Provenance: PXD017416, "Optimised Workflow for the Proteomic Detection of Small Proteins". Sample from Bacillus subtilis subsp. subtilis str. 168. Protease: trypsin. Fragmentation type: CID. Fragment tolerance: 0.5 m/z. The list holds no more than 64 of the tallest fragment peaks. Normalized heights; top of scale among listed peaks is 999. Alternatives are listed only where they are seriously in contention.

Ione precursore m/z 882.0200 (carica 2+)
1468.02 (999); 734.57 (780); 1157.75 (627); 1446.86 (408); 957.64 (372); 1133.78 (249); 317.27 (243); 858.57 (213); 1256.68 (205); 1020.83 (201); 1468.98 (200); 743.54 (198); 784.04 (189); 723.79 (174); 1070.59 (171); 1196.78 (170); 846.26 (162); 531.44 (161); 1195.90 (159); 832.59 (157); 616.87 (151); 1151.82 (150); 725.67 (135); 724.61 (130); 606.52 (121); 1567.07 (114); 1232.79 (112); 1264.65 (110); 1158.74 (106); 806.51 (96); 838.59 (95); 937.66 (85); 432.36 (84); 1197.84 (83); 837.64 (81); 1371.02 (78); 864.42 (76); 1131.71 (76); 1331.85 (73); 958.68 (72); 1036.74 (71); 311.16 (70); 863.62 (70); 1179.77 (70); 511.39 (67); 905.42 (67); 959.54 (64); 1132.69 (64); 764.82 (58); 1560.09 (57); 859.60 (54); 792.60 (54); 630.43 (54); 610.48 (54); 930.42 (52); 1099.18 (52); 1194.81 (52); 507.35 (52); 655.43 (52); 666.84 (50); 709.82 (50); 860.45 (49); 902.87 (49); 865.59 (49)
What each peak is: nothing assigned
Suggested sequence: unknown
Observed mass: 1762.025 Da